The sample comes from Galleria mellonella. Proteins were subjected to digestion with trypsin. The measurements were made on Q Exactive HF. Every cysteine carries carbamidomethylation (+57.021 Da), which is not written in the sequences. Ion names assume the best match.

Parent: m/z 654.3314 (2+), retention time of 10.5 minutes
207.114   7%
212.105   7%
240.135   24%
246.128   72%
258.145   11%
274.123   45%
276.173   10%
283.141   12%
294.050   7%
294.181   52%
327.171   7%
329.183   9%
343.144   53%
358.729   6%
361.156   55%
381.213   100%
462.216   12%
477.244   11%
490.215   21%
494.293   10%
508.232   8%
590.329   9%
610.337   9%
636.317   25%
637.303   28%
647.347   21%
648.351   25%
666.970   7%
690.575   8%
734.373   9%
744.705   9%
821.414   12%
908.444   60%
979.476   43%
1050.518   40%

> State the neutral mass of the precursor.
The neutral mass is 1306.648 Da, from (m/z − 1.00728) × 2.

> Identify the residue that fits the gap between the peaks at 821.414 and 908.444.
The distance between the peaks is 87.030, which fits the residue mass of serine (S), 87.032.

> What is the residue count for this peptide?
15 amino acid residues.

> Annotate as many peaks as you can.
477.244 y5
590.329 y6 +I
647.347 y7 +G
734.373 y8 +S
821.414 y9 +S
908.444 y10 +S
979.476 y11 +A
1050.518 y12 +A
258.145 b3 +ASV
329.183 b4 +A
240.135 b3-H2O

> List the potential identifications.
ASVAASSSGIGSTGR, probability 99%

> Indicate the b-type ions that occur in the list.
b3 and b4.

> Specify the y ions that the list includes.
y5, y6, y7, y8, y9, y10, y11 and y12.

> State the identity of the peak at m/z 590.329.
The m/z 590.329 peak is y6, meaning the last 6 residues (IGSTGR), charge 1+.

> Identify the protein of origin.
Lamin-C-like (LOC113518176, A0ABM3N5Z7), residues 425 to 439.